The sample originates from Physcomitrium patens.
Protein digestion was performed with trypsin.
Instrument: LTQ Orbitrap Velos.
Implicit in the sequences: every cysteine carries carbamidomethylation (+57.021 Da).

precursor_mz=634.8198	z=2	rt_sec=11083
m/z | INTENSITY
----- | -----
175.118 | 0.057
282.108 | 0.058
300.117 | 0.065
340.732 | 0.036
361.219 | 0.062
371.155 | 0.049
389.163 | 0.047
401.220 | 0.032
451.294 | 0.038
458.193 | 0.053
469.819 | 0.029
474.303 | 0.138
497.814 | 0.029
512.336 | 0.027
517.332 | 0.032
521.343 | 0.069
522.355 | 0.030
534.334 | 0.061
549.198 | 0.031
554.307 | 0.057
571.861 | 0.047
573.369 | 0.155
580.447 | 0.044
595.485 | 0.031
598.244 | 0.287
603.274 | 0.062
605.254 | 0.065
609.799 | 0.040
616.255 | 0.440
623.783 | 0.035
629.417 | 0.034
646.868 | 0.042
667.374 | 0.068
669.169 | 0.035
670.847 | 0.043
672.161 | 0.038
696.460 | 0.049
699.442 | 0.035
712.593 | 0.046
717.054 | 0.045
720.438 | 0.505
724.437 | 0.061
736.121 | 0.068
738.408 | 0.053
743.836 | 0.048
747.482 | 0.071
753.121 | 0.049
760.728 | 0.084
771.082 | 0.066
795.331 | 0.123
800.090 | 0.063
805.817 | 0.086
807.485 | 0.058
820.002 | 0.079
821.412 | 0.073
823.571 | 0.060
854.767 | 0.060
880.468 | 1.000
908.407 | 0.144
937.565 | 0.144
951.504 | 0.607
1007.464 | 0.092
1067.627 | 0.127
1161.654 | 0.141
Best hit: [Acetyl]-SSTACFVIVSR
Est. probability: 0.99
Alternatives: none in contention
Mods: acetylation on the N-terminus; Molecular formula: C54H89N15O18S; Mass error: +1.6 ppm; Explained intensity: 46%; Bond coverage: 7 of 10; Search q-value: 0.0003; Source protein: Trafficking protein particle complex subunit 2 (LOC112291163, A9T1J6); Location: 2-12; Organism: Physcomitrium patens; Precursor neutral mass: 1267.625 Da
Labelled peaks:
- 175.12: y1
- 300.12: b3-H2O
- 361.22: y3
- 371.16: b4-H2O
- 389.16: b4
- 474.30: y4
- 549.20: b5
- 573.37: y5
- 720.44: y6
- 795.33: b7
- 880.47: y7
- 908.41: b8
- 951.50: y8